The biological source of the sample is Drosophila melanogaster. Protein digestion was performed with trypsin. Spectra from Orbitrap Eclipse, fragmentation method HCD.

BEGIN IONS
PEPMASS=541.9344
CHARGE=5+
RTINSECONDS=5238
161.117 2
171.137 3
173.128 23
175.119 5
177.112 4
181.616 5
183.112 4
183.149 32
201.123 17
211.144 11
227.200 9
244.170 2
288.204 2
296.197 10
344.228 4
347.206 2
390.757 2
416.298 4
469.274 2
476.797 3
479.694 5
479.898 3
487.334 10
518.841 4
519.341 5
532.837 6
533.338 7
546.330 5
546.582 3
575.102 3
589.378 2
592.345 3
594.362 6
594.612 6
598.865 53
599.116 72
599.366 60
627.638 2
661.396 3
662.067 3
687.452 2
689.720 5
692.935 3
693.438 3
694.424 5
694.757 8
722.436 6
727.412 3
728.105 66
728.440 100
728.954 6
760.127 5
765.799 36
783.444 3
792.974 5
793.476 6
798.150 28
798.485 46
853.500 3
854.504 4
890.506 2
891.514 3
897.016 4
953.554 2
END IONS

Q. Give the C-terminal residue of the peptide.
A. Arginine, symbol R.

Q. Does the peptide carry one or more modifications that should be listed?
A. None to report.

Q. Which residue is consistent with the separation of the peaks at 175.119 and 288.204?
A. The peaks are 113.085 apart, matching leucine or isoleucine (L/I) with residue mass 113.084.

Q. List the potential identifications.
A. LSIPITVRQLEAVIRISESLAKIR
Estimated confidence: very high, 99%

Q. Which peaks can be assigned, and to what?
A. y1 +R = 175.119; y2 +I = 288.204; y3 +K = 416.298; y4 +A = 487.334; y4^2 = 244.170; y6 +SL = 687.452; y6^2 = 344.228; y12^2 = 692.935; y14^2 +EA = 792.974; y18^3 = 694.424; y19^3 +T = 728.105; y20^3 +I = 765.799; y21^3 +P = 798.150; b2 +LS = 201.123; b12^2 = 661.396; y7-H2O = 798.485; b2-H2O = 183.112; b3-H2O = 296.197; a2 = 173.128; IP-CO internal = 183.149; IP internal = 211.144; y12^2 M+1 = 693.438; y18^3 M+1 = 694.757; y19^3 M+1 = 728.440; y14^2 M+1 = 793.476

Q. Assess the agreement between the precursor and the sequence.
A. Calculated m/z: 541.9338; error: +1.1 ppm.

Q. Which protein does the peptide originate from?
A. DNA replication licensing factor Mcm5 (Mcm5, Q9VGW6), residues 603 to 626.